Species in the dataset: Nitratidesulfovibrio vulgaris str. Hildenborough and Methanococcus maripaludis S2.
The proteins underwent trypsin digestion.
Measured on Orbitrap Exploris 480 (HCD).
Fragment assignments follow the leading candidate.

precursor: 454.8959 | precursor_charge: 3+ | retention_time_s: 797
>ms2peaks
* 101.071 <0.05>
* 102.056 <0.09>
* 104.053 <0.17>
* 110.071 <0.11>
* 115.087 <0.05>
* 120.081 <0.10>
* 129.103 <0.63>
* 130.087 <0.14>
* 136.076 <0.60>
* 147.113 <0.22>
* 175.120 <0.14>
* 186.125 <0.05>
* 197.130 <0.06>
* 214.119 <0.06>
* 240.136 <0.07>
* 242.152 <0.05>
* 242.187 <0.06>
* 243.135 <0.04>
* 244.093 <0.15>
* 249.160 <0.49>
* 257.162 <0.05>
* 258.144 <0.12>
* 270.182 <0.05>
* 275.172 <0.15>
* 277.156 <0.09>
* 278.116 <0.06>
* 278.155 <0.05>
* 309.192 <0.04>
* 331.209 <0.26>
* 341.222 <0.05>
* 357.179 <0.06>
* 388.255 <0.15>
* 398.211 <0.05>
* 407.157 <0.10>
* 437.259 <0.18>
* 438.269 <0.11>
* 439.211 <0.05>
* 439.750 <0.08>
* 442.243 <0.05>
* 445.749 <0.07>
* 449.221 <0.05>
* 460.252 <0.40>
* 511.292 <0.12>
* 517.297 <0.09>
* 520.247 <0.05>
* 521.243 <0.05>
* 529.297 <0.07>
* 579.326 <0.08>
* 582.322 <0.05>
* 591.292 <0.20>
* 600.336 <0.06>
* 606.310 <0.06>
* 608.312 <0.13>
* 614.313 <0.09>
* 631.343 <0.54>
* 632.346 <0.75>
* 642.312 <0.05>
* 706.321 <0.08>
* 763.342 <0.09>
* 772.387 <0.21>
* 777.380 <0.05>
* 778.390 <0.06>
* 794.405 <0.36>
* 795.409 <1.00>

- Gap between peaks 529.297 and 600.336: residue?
  The peaks are 71.039 apart, matching alanine (A) with residue mass 71.037.

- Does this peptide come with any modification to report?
  Modifications to report: none.

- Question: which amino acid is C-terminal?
  R (arginine).

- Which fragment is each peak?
  175.120 (y1), 331.209 (y3), 460.252 (y4), 591.292 (y5), 706.321 (y6), 763.342 (y7), 258.144 (b2), 529.297 (b5), 600.336 (b6), 772.387 (b8), 257.162 (y2-17), 442.243 (y4-18), 240.136 (b2-18), 511.292 (b5-18), 582.322 (b6-18), 449.221 (p-17^3), 244.093 (AGD internal), 102.056 (Imm-E), 104.053 (Imm-M)

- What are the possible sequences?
  KELGTAGDMEGVR
Match probability: 99%
Close rivals: none close